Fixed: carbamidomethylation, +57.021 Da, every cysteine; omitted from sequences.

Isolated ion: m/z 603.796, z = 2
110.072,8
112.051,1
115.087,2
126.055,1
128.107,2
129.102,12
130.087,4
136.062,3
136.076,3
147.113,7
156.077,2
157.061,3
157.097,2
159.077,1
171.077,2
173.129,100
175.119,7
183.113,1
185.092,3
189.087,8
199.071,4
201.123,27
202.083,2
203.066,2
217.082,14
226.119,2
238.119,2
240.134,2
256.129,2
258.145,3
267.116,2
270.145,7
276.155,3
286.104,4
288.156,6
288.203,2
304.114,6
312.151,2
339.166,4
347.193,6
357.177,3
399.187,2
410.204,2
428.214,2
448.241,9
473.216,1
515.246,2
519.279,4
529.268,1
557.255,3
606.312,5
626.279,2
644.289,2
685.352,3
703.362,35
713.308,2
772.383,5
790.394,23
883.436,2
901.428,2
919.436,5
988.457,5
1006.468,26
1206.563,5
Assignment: SLSESPSATAEK
Confidence: very strong
Other possibilities: n/a
Mods: none | Calculated monoisotopic mass: 1205.5776 Da | Bonds covered: 10 of 11 | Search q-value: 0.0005 | Precursor neutral mass: 1205.577 Da
Assignments:
147.11  y(1)
276.16  y(2)
347.19  y(3)
448.24  y(4)
519.28  y(5)
606.31  y(6)
703.36  y(7)
790.39  y(8)
919.44  y(9)
1006.47  y(10)
201.12  b(2)
288.16  b(3)
129.10  y(1)-H2O
130.09  y(1)-NH3
258.15  y(2)-H2O
685.35  y(7)-H2O
772.38  y(8)-H2O
901.43  y(9)-H2O
988.46  y(10)-H2O
183.11  b(2)-H2O
270.15  b(3)-H2O
399.19  b(4)-H2O
173.13  a(2)
157.10  internal-SP-CO
159.08  internal-SA
185.09  internal-SP
189.09  internal-SE-CO
199.07  internal-SE-H2O
217.08  internal-SE
238.12  internal-PSA-H2O
256.13  internal-PSA
286.10  internal-SES-H2O
304.11  internal-SES
357.18  internal-PSAT
428.21  internal-PSATA
557.26  internal-PSATAE

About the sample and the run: The study's record names Spodoptera frugiperda and Trichoplusia ni. Experimental condition: strain: Sf21; material: cells; extract: tryptic peptides, high pH reversed-phase prefractionated; method: MaxQuant Andromeda peak list, HCD FTMS. Proteins were digested with trypsin. Where isotope peaks gave a fragment's charge, it was converted to its singly charged m/z.